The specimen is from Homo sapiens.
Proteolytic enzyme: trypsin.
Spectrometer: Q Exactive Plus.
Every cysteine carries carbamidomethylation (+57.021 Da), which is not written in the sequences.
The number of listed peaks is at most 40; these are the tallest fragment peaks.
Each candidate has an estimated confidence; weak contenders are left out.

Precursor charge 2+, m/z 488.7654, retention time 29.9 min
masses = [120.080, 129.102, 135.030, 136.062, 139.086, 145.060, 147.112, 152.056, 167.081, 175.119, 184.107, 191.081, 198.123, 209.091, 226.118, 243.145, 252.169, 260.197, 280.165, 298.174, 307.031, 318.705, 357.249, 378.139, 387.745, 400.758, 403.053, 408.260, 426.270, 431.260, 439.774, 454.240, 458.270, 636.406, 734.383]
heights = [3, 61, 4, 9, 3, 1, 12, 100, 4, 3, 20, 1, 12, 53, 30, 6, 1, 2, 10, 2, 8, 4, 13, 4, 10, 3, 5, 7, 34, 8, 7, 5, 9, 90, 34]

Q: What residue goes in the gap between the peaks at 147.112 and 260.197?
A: The separation is 113.085, consistent with leucine or isoleucine (L/I) at residue mass 113.084.

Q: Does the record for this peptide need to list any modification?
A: Yes. Present: phosphorylation on S5.

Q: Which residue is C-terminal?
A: Lysine, written K.

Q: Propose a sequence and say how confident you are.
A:
- NKPLS[+79.9663]PIK - near certain, 99%

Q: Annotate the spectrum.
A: 129.102 y1-H2O+, 147.112 y1+, 226.118 b2-NH3+, 243.145 b2+, 260.197 y2+, 318.705 y6-H3PO4++, 357.249 y3+, 378.139 internal PLS[+79.9663], 426.270 y4-H3PO4+, 439.774 p-H3PO4++, 636.406 y6-H3PO4+, 734.383 y6+

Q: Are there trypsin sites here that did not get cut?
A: No, none.

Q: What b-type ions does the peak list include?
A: b2.